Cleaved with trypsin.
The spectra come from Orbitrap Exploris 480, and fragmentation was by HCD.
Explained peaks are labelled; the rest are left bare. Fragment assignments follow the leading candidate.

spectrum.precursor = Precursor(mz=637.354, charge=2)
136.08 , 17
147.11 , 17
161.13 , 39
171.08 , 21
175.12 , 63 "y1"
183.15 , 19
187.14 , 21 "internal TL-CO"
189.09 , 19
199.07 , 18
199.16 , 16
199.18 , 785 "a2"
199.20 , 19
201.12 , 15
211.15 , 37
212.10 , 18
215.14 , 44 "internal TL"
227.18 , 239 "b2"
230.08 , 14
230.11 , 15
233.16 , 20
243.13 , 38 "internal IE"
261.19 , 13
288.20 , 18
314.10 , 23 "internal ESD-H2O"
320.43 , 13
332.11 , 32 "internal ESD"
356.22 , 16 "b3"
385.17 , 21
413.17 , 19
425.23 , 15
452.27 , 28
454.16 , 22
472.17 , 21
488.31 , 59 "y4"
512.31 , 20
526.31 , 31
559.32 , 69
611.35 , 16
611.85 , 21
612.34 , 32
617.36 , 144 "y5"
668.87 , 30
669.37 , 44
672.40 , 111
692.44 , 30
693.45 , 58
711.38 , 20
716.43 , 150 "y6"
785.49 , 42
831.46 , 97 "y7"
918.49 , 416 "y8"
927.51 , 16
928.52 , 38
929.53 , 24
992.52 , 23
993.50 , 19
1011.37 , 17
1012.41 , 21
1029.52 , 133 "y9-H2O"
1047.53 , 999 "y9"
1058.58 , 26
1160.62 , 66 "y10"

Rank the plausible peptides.
LIESDVETLVR
Confidence: very strong, 99%

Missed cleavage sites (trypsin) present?
No, none.

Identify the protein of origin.
Uncharacterized protein (RvY_03543-1, A0A1D1UVH3, Ramazzottius varieornatus), residues 160 to 170.